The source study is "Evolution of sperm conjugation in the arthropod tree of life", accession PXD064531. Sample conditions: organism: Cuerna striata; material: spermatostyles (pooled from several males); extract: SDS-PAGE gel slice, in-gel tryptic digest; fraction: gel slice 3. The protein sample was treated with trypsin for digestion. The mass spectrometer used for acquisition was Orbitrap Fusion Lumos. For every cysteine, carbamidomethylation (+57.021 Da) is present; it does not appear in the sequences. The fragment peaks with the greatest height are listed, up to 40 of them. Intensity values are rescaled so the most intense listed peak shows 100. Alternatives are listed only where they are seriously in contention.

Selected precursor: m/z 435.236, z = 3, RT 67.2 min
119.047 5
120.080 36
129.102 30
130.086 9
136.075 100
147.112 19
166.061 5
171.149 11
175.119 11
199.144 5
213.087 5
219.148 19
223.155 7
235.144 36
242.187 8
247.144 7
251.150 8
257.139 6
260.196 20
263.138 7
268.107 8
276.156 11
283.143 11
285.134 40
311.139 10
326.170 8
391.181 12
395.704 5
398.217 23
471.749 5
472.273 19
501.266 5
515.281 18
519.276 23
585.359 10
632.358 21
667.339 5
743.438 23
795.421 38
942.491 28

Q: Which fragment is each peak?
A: 147.11 y(1) +K, 276.16 y(2) +E, 391.18 y(3) +D, 519.28 y(4) +K, 632.36 y(5) +I, 795.42 y(6) +Y, 398.22 y(6)^2, 942.49 y(7) +F, 471.75 y(7)^2, 263.14 b(2) +YV, 129.10 y(1)-H2O, 130.09 y(1)-NH3, 501.27 y(4)-H2O, 235.14 a(2), 171.15 VV-CO internal, 199.14 VV internal, 219.15 VF-CO internal, 242.19 IK internal, 247.14 VF internal, 283.14 FY-CO internal, 311.14 FY internal, 120.08 imm. F, 136.08 imm. Y

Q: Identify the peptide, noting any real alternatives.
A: YVVFYIKDEK (high, 99%)